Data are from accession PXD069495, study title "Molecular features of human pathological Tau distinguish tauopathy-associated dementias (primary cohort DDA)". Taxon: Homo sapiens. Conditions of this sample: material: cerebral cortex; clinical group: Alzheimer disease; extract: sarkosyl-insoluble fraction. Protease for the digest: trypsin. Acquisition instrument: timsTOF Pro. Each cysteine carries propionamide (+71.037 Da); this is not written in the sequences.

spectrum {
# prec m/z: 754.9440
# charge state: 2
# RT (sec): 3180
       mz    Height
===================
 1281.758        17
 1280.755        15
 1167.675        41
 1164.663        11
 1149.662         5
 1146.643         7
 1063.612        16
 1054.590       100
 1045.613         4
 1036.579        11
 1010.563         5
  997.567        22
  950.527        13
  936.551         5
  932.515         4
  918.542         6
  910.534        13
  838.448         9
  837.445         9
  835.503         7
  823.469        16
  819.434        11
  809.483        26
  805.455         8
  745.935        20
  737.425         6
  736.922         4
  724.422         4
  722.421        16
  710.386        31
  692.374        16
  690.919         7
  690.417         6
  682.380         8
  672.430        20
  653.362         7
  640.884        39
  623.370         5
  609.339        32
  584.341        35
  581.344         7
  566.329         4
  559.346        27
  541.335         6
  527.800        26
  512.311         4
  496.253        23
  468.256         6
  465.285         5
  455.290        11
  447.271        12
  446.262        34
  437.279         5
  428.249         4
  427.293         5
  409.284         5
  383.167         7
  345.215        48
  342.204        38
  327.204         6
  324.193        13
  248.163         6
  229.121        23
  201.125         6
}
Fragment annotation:
1054.59: y10
345.22: y3
1167.68: y11
640.88: y12++
342.20: b3
584.34: y11++
446.26: y4
559.35: y5
809.48: y7
527.80: y10++
229.12: b2
997.57: y9
745.94: precursor-H2O++
672.43: y6
1281.76: y12 M+1
1063.61: b10
1280.76: y12
910.53: y8
950.53: b9
324.19: b3-H2O
455.29: b4
1164.66: b11
1036.58: y10-H2O
819.43: b8-H2O
838.45: b8 M+1
837.45: b8
682.38: b7-H2O
1146.64: b11-H2O
383.17: int. GSTH
690.92: y13++ M+1
201.13: a2
327.20: y3-H2O
690.42: y13++
248.16: y2
541.34: y5-H2O
465.29: int. THIL
427.29: a4
437.28: b4-H2O
1149.66: y11-H2O
932.52: b9-H2O
512.31: b5
1045.61: b10-H2O
428.25: y4-H2O
Matches:
- EVLIGSTHILTPTK, 99%
Modifications: none
Monoisotopic mass: 1507.8610 Da
Cleavages seen: 12 of 13
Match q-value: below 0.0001
Observed mass: 1507.873 Da
Peptide ends: one end was not made by the enzyme